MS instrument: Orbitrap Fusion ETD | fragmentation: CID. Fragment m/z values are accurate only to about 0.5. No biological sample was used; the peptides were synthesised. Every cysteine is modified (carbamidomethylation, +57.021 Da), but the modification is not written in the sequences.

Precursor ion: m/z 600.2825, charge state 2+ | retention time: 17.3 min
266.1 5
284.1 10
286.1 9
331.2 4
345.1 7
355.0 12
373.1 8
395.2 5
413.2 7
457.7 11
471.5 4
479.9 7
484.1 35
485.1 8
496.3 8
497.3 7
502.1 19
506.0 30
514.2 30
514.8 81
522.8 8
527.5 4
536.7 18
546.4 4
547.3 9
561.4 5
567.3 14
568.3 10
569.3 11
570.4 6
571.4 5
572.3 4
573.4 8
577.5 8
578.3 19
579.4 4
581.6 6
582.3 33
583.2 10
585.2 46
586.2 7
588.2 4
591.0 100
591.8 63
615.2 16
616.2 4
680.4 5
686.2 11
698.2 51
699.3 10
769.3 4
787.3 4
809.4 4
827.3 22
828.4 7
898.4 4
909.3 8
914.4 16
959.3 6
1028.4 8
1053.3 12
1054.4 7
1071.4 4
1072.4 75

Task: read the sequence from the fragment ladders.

The precursor ion (m/z 600.2825, charge 2+) has a neutral mass of 1198.550 Da.

y series (read from the C-terminus; start 19.018, water plus a proton):
y2 284.1: +265.1 = a gap that may be H + K/Q (this step gives no order)
y3 413.2: +129.1 = E
y4 514.2: +101.0 = T
y5 585.2: +71.0 = A
y6 698.2: +113.0 = L/I
y7 827.3: +129.1 = E
y8 914.4: +87.1 = S
y9 1028.4: +114.0 = N
The gap from the last y ion to the whole peptide (MH+) is 171.2, which corresponds to a gap that may be G + N (this step gives no order)

Reading from the N-terminal end, the b series starts at a proton (1.007):
b2 286.1: +285.1 = a gap that may be E + R, or V + W (this step gives no order)
b3 373.1: +87.0 = S
b4 502.1: +129.0 = E
b5 615.2: +113.1 = L/I
b6 686.2: +71.0 = A
b7 787.3: +101.1 = T
b9 1053.3: +266.0 = a gap that may be E + H (this step gives no order)
From the end of the b ladder to the whole peptide (MH+, less water): 128.2 = K/Q

From b 1053.3, y 284.1 and the neutral mass: 136.8 = H

Together the steps give [171.2 Da]NSELATEH(K/Q), with each open stretch written as its mass. Any L could be I.

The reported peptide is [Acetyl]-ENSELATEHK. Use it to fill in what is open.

171.2: [Acetyl]-E, 171.053 by calculation
The peptide's calculated mass is 1198.547 Da.

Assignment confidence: 90%
Fragment assignments:
591.0: prec-H2O^2+
514.8: y9^2+
698.2: y6
585.2: y5
484.1: b4-H2O
514.2: y4
827.3: y7
502.1: b4
914.4: y8
615.2: b5
355.0: b3-H2O
1053.3: b9
686.2: b6
457.7: y8^2+
284.1: y2
699.3: y6 M+1
286.1: b2
373.1: b3
496.3: y4-H2O
1028.4: y9
345.1: a3
586.2: y5 M+1
413.2: y3
1054.4: b9 M+1
828.4: y7 M+1
395.2: y3-H2O
680.4: y6-H2O
266.1: y2-H2O
769.3: b7-H2O
898.4: b8-H2O
616.2: b5 M+1
809.4: y7-H2O
787.3: b7